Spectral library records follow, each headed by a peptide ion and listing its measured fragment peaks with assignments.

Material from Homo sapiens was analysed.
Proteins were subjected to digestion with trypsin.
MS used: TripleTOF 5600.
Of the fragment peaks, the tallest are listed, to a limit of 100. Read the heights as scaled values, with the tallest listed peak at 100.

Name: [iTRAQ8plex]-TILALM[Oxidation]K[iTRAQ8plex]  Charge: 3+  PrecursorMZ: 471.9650
110.0708	10	?
129.1032	10	?
139.0863	8	?
141.0993	16	?
143.1026	31	?
144.0995	5	?
145.1036	19	?
147.1089	17	?
149.1147	7	?
153.1086	16	?
155.0821	4	?
157.1004	8	?
157.1340	7	?
158.0898	6	?
159.1012	8	?
160.0894	5	?
161.1099	8	?
163.1108	6	?
174.0563	4	?
175.1202	6	?
180.1024	12	?
185.1248	5	?
188.1507	5	?
201.1239	3	?
201.1833	52	?
202.1908	3	?
203.1825	21	?
205.1905	11	?
215.1237	8	?
216.1358	3	?
219.1951	33	?
221.1923	11	?
223.2033	9	?
229.1285	6	?
240.1318	3	?
244.0990	5	?
267.6861	4	?
268.1811	3	?
292.1538	3	?
304.2254	4	?
305.2132	22	intact tag
316.1685	6	?
322.2416	5	?
361.2342	4	?
362.2358	27	?
363.2307	4	?
376.2532	9	?
377.2489	5	?
378.2572	4	a1
388.2488	87	?
406.2598	56	b1
418.2990	8	?
420.2430	6	?
424.2758	5	?
429.2474	3	?
434.2573	4	?
446.2704	4	?
447.2852	9	?
448.2772	4	y5++
449.2988	3	?
450.3178	4	?
451.3169	100	y1
452.2639	7	?
461.3062	6	?
475.3087	7	?
476.2915	3	?
487.3089	9	?
489.3297	7	?
491.3515	10	a2
501.3334	21	b2-H2O
505.3276	18	?
518.3183	12	?
519.3390	80	b2
532.3406	6	?
534.3501	21	y2-CH4SO
559.3465	5	?
564.3120	4	?
580.3281	4	?
588.3809	9	?
589.3506	4	?
598.3500	17	y2
604.4034	12	?
605.4392	3	?
607.4028	4	?
614.3987	8	?
631.4016	6	?
632.4185	29	?
632.4271	5	b3
647.4448	7	?
648.4308	3	?
695.3640	13	?
703.4712	22	b4
711.4302	3	y3
712.4307	7	?
718.4650	6	?
762.4535	3	?
816.5419	4	b5
818.5533	3	?
865.4715	5	?
1093.6757	4	?
Assignment confidence: fairly confident

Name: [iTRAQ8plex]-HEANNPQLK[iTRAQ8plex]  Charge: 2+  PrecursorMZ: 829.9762
143.1043	10	?
145.1112	7	?
188.1442	5	?
201.1823	18	?
203.1826	9	?
205.1902	7	?
219.1949	14	?
221.1962	10	?
223.1980	3	?
267.1047	3	?
305.2166	3	?
342.2029	3	?
345.1956	5	?
414.2705	5	a1
442.2728	22	b1
451.2474	2	?
451.3167	14	y1
451.3733	2	?
543.3336	3	?
554.2856	3	?
564.3821	5	?
564.4397	3	?
571.3138	12	b2
730.4433	3	?
745.4261	3	?
756.4028	5	b4
789.4940	7	?
820.9459	4	?
821.4750	5	p-NH3++
870.4173	5	?
871.4540	5	?
903.5453	7	y5
1095.5397	3	b7
1096.5795	2	?
1096.6401	2	?
1208.6599	3	?
1218.6559	3	?
1225.6260	5	?
1336.8098	3	?
1337.7104	2	?
1337.7672	2	?
1354.7175	17	?
1354.8241	8	?
1355.7609	7	?
1438.8065	3	?
1440.7238	2	?
1515.8502	2	?
1658.9474	100	p
Assignment confidence: confident